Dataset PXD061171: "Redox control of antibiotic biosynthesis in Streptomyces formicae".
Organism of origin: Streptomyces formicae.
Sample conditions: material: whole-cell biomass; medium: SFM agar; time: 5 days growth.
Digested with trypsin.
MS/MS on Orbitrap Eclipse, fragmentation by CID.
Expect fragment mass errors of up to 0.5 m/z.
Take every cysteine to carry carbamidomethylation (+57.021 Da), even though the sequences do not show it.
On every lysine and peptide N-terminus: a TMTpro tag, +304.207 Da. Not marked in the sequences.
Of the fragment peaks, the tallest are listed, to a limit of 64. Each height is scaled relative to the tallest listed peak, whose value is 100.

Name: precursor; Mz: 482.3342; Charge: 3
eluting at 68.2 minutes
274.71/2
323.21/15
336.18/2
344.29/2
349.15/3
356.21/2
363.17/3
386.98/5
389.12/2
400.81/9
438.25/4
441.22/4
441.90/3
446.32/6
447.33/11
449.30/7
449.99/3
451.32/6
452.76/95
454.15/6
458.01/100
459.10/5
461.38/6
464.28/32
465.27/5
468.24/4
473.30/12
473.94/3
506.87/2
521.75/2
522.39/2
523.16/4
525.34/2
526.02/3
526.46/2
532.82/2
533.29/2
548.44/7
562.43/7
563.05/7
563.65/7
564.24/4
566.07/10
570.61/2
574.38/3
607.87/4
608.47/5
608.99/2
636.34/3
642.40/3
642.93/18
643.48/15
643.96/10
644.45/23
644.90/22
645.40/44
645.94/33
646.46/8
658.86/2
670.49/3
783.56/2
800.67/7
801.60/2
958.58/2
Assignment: RLLLPPK [0.90]
Formula: C56[13C]14H123N13[15N]4O14
Calculated mass: 1443.9787 Da
Bond coverage: 5 of 6
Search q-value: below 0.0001
Source protein: NACHT domain-containing protein (KY5_6371, A0A291QI41)
Residues: 25-31
Protein's organism: Streptomyces formicae
Measured neutral mass: 1443.981 Da
Residues the ladder does not order: none
Fragment annotation:
323.21  y3^2
400.81  b4^2
451.32  y1
461.38  b1
548.44  y2
574.38  b2
645.40  y3
670.49  b3-NH3
800.67  b4
801.60  b4 13C